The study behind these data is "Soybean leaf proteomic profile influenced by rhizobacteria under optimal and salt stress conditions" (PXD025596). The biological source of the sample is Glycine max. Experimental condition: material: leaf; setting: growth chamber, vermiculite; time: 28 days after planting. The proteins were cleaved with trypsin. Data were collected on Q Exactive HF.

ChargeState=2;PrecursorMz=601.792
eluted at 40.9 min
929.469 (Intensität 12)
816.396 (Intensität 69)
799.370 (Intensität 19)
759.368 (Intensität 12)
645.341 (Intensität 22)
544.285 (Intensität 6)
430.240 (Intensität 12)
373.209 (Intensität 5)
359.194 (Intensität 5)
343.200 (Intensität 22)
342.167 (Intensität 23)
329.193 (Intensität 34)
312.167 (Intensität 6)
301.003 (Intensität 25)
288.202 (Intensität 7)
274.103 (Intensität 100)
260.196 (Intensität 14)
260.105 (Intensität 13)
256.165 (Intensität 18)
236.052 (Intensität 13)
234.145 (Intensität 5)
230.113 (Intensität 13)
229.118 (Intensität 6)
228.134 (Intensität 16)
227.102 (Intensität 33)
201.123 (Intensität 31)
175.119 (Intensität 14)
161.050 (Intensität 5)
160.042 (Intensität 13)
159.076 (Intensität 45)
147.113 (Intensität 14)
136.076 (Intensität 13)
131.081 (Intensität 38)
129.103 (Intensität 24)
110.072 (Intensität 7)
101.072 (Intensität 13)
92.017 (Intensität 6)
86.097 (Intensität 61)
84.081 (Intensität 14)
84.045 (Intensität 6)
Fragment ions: [(175.119, "y1 +R"), (329.193, "y3 +PG"), (430.240, "y4 +T"), (544.285, "y5 +N"), (645.341, "y6 +T"), (759.368, "y7 +N"), (816.396, "y8 +G"), (929.469, "y9 +I"), (159.076, "b2 +SA"), (274.103, "b3 +D"), (312.167, "y3-17"), (799.370, "y8-17"), (131.081, "a2"), (201.123, "int DI-28"), (229.118, "int DI"), (86.097, "imm(L/I)")]
Proposed peptide: SADIGNTNTPGR (0.99)
Molecular formula: C47H79N17O20
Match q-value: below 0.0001
Protein's organism: Glycine max
Precursor neutral mass: 1201.569 Da